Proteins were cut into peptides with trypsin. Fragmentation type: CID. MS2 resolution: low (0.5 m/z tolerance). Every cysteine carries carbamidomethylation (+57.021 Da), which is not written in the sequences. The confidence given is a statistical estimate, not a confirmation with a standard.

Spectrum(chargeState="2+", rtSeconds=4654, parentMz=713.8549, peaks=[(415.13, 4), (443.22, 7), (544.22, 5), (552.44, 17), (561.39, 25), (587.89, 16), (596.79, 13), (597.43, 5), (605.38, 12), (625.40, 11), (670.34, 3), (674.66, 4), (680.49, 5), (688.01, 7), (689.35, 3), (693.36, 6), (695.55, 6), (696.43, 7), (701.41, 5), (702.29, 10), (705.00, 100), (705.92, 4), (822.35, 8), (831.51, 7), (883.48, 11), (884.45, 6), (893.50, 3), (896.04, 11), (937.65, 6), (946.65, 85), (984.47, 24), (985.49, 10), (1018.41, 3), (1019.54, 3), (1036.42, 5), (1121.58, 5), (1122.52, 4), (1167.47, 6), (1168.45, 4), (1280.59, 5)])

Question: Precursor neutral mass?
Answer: 1425.695 Da, calculated as (m/z − 1.00728) × 2.

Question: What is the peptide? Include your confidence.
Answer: {"SFAHTYDTIMLK": 0.99}

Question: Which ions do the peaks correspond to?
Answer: {"a4": 415.13, "b4": 443.22, "b5": 544.22, "y9-H2O^2": 552.44, "y9^2": 561.39, "y10-H2O^2": 587.89, "y10^2": 596.79, "y5": 605.38, "y11^2": 670.34, "b6-H2O": 689.35, "y6-H2O": 702.29, "precursor-H2O^2": 705.00, "b7": 822.35, "y7": 883.48, "y7 iso1": 884.45, "y8": 984.47, "y8 iso1": 985.49, "b9-H2O": 1018.41, "b9": 1036.42, "y9": 1121.58, "y9 iso1": 1122.52, "b10": 1167.47, "b10 iso1": 1168.45, "b11": 1280.59}

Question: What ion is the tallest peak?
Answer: Peak at m/z 705.00, assigned precursor-H2O^2: the whole peptide after loss of water.

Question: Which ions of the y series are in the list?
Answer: y5, y7, y8, y9, y10 and y11.

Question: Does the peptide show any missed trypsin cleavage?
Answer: No missed sites.

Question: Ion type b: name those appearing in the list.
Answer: b4, b5, b7, b9, b10 and b11.